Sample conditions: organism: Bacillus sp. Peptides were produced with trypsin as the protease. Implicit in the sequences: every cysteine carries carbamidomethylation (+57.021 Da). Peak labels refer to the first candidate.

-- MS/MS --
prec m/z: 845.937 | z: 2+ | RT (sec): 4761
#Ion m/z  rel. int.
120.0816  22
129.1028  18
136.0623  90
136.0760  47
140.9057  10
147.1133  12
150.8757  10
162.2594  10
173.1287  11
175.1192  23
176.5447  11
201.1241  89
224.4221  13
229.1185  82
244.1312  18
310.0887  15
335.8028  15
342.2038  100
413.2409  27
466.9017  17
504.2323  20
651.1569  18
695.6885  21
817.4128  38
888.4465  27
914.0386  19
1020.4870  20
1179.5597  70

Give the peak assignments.
342.2038 → b3
201.1241 → a2
229.1185 → b2
1179.5597 → y10
136.0760 → imm Y
817.4128 → y7
413.2409 → b4
888.4465 → y8
175.1192 → y1

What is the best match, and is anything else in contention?
DILAVYQAAEEAIER [99%]

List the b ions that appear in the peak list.
b2, b3 and b4.